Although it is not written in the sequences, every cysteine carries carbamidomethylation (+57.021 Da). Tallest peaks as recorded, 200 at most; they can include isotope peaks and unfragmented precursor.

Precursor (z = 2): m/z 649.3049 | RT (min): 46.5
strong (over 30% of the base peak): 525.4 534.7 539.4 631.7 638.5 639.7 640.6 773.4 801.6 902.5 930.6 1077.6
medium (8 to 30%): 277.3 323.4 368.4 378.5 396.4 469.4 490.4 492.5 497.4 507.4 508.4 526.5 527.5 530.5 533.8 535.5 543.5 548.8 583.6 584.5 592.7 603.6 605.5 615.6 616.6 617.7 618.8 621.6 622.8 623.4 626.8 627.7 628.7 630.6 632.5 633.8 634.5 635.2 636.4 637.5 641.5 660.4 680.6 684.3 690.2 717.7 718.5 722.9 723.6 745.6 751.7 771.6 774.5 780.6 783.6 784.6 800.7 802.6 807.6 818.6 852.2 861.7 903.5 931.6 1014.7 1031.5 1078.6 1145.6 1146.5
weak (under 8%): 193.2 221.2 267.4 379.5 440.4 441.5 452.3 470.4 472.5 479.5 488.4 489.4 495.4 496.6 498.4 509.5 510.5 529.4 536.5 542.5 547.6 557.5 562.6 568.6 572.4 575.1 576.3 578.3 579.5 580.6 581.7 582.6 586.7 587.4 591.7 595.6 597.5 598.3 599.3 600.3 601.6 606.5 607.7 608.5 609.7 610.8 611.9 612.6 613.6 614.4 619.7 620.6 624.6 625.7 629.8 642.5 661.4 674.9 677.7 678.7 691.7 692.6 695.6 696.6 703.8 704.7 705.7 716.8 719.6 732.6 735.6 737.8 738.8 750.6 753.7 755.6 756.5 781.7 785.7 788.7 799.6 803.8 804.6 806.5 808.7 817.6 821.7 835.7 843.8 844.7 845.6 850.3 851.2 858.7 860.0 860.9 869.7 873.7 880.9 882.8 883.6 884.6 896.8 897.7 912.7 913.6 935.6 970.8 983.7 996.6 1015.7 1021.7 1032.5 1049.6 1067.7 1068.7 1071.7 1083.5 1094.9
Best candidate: GYFEYIEENK[Label:13C(6)], 99%
Mass error: -1.3 ppm
Share of listed intensity explained: 37%
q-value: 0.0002
Protein match: Heterogeneous nuclear ribonucleoprotein U (HNRNPU, Q00839)
Organism: Homo sapiens
Stretches of unproven order: G1-Y2
Peak assignments: 267.4: y(2), 396.4: y(3), 525.4: y(4), 638.5: y(5), 801.6: y(6), 930.6: y(7), 1077.6: y(8), 539.4: y(8)++, 221.2: b(2), 368.4: b(3), 497.4: b(4), 660.4: b(5), 773.4: b(6), 902.5: b(7), 1145.6: b(9), 507.4: y(4)-H2O, 508.4: y(4)-NH3, 783.6: y(6)-H2O, 884.6: b(7)-H2O, 469.4: a(4), 640.6: precursor-H2O++, 498.4: b(4) iso1, 509.5: y(4)-NH3 iso1, 526.5: y(4) iso1, 661.4: b(5) iso1, 774.5: b(6) iso1, 802.6: y(6) iso1, 903.5: b(7) iso1, 931.6: y(7) iso1, 1078.6: y(8) iso1, 1146.5: b(9) iso1

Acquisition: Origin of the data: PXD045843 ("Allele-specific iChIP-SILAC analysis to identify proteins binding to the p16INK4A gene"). The sample was prepared from Homo sapiens. SILAC heavy/light cells mixed, anti-FLAG iChIP, short SDS-PAGE cut into 6 gel pieces, in-gel trypsin digestion; nano-LC C18 reversed phase on LTQ Orbitrap Velos. Recorded for this sample: strain: HCT116; material: cells; treatment: anti-FLAG immunoprecipitation (iChIP of p16INK4A locus). The protease used was trypsin. Fragmentation: CID; instrument: LTQ Orbitrap Velos. Low-resolution MS/MS; allow 0.5 m/z on fragment masses.